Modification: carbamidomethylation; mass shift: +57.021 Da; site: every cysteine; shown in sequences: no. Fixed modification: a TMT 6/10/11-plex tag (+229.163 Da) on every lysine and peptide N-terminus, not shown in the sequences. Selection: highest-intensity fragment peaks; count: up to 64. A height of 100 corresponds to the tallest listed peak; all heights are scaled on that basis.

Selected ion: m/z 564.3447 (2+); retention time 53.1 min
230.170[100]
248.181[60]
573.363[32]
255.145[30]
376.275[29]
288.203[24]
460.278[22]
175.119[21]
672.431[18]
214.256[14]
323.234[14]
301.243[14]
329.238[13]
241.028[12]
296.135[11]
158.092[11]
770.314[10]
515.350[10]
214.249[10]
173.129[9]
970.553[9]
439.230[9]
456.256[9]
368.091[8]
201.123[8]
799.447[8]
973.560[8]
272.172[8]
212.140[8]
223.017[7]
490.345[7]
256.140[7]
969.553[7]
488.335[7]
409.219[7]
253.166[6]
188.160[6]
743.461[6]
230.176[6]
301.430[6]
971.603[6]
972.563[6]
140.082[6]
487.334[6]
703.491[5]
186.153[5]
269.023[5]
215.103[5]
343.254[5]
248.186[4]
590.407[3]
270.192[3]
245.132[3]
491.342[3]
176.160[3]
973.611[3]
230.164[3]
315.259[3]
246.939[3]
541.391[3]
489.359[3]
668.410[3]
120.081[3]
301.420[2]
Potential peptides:
- VMLVPSPR (99%)
Modified residues: only the fixed ones
Formula: C48[13C]4H91N12[15N]O12S
Intensity explained: 42%
Backbone bonds with an ion: 6 of 7
Species: Mus musculus
Assignments: y1 = 175.119, y2 = 272.172, y4 = 456.256, y6 = 668.410, y7 = 799.447, b1 = 329.238, b2 = 460.278, b3 = 573.363, b4 = 672.431, y1-NH3 = 158.092, y2-NH3 = 255.145, y4-NH3 = 439.230, a1 = 301.243, cleaved tag = 230.170

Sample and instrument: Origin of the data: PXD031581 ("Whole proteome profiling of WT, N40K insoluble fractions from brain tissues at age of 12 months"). Sample organism: Mus musculus. Sample conditions: run type: fraction series; material: hippocampus; time: 12 months of age; extract: RIPA-insoluble fraction (8 M urea, 2% SDS); tmt mix: wild type and N40K transgenic; fraction: 30. The enzyme used for digestion was trypsin. Acquisition details: instrument Q Exactive HF, fragmentation HCD.